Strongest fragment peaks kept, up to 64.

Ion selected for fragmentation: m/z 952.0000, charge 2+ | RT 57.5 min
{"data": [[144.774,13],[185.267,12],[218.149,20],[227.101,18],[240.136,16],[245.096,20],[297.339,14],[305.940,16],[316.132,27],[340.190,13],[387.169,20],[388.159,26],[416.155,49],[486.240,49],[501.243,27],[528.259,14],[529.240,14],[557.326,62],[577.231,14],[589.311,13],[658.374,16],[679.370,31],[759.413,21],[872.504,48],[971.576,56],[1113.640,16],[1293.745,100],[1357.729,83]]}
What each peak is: {"y2": 218.149, "y5": 557.326, "y6": 658.374, "y7": 759.413, "y8": 872.504, "y9": 971.576, "y11": 1113.640, "y13": 1357.729, "y13^2": 679.370, "b6-H2O": 528.259, "b6-NH3": 529.240, "internal PE": 227.101, "internal PM[Oxidation]": 245.096, "internal PM[Oxidation]A": 316.132, "internal PM[Oxidation]AA": 387.169}
Best candidate: GIGNGFPM[Oxidation]AAVITTPEIAK (0.90)
Modified residues: oxidation on M8
Chemical formula: C85H139N21O26S
Precursor mass error: -3.5 ppm
Bond coverage: 8 of 18
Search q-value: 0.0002
Taxon: Homo sapiens
Neutral mass: 1901.985 Da

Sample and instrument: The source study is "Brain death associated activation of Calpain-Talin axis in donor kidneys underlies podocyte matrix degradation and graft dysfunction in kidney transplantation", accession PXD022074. The sample analysed here came from Homo sapiens. The sample: run type: fraction series; material: kidney cortex biopsy, pooled; fraction: gel slice 13. Protease used: trypsin. These spectra were measured on Q Exactive HF.